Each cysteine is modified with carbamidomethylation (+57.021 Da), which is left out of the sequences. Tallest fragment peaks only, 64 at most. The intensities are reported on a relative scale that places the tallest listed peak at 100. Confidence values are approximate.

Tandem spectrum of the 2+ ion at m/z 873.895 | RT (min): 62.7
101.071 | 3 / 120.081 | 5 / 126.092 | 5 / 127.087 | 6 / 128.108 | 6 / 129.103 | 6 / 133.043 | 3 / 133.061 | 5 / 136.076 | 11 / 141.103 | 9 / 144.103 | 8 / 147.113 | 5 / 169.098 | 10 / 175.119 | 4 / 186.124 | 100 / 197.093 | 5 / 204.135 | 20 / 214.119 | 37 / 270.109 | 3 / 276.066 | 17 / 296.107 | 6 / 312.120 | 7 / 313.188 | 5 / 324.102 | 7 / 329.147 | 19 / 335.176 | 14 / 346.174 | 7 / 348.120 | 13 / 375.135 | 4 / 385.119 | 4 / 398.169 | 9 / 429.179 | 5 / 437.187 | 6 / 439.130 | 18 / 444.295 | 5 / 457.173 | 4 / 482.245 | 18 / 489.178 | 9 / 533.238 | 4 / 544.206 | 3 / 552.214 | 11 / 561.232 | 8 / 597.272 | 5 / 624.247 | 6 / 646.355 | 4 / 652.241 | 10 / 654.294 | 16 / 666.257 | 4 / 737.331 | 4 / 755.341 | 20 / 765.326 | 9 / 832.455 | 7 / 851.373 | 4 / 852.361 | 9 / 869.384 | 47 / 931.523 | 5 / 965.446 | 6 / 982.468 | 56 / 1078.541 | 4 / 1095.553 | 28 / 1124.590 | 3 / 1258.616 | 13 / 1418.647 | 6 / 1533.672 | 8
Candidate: NVDCYIINTGDFMGK
ID confidence: 99%
Next best: none found
Modifications: only the fixed ones | Molecular formula: C75H115N19O25S2 | Monoisotopic mass: 1745.7753 Da | Intensity explained: 79% | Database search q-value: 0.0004 | Order taken from the database: N1-V2
Peak annotations:
120.081	imm(F)
129.103	y1-18
133.043	imm(C(cam))
136.076	imm(Y)
147.113	y1
186.124	a2
197.093	b2-17
204.135	y2
214.119	b2
276.066	int. DC
296.107	int. CY-28
312.120	b3-17
324.102	int. CY
329.147	b3
335.176	y3
375.135	int. VDC
437.187	int. CYI
439.130	int. DCY
482.245	y4
489.178	b4
552.214	int. DCYI
597.272	y5
624.247	a5
652.241	b5
654.294	y6
737.331	y7-18
755.341	y7
765.326	b6
851.373	y8-18
852.361	y8-17
869.384	y8
965.446	y9-17
982.468	y9
1095.553	y10
1258.616	y11
1418.647	y12
1533.672	y13

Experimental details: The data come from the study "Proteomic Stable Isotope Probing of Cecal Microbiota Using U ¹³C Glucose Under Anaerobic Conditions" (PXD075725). Sample conditions: organism: mouse cecal microbiota; treatment: 100% U-13C glucose labelling; medium: deoxygenated M9 medium with 0.3 g/L sodium thioglycolate; setting: anaerobic incubation. Digestion protease: trypsin. Measured on Orbitrap Fusion Lumos (HCD).